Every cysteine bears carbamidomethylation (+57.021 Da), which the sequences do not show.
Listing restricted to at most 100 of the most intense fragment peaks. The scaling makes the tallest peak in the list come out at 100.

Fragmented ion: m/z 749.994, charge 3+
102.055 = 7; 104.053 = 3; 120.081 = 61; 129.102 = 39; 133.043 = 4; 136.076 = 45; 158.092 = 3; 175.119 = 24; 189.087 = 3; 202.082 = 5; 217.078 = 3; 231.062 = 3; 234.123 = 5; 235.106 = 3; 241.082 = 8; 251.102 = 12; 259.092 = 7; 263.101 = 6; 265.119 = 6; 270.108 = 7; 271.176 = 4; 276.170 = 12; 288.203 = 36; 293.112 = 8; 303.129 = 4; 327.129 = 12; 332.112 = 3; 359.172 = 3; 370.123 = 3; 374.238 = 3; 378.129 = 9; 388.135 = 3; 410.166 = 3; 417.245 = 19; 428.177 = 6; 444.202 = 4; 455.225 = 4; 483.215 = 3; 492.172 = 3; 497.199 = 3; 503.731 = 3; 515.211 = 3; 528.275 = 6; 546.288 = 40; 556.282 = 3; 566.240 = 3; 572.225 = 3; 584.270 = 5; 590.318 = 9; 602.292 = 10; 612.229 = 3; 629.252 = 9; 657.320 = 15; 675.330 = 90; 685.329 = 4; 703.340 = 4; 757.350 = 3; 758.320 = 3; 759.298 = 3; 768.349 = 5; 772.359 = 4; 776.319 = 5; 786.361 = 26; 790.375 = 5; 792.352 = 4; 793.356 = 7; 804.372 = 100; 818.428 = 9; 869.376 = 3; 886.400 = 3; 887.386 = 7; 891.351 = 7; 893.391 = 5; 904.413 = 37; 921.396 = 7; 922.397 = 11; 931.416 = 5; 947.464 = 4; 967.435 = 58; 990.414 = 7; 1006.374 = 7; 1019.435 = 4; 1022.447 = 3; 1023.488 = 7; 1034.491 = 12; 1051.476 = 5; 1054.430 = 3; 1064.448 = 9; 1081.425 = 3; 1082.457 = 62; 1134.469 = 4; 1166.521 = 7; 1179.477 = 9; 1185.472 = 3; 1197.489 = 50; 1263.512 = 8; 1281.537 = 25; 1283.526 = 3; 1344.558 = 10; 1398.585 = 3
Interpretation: FKGPGDTSNFDDYEEEEIR (confidence 0.98)
Elemental formula: C97H138N24O38 | Matched intensity: 76% | Cleavages seen: 14 of 18 | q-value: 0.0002 | Neutral mass: 2246.960 Da | Order not shown by the fragments: F1-K2, G3-D6
Ions assigned: 175.119 = y1; 288.203 = y2; 417.245 = y3; 546.288 = y4; 675.330 = y5; 804.372 = y6; 967.435 = y7; 1082.457 = y8; 1197.489 = y9; 1344.558 = y10; 276.170 = b2; 602.292 = b6; 703.340 = b7; 790.375 = b8; 904.413 = b9; 1051.476 = b10; 1281.537 = b12; 158.092 = y1-NH3; 271.176 = y2-NH3; 528.275 = y4-H2O; 657.320 = y5-H2O; 786.361 = y6-H2O; 1064.448 = y8-H2O; 1179.477 = y9-H2O; 685.329 = b7-H2O; 772.359 = b8-H2O; 886.400 = b9-H2O; 887.386 = b9-NH3; 444.202 = b9-NH3++; 1023.488 = a10; 189.087 = TS internal; 202.082 = SN internal; 231.062 = DD internal; 235.106 = FD-CO internal; 241.082 = EE-H2O internal; 259.092 = EE internal; 263.101 = FD internal; 265.119 = YE-CO internal; 270.108 = PGD internal; 293.112 = YE internal; 303.129 = TSN internal; 327.129 = GPGD internal; 370.123 = EEE-H2O internal; 378.129 = FDD internal; 388.135 = EEE internal; 492.172 = NFDD internal; 102.055 = E immonium; 120.081 = F immonium; 136.076 = Y immonium

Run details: Digestion enzyme: trypsin. The spectra were recorded on Orbitrap Fusion Lumos.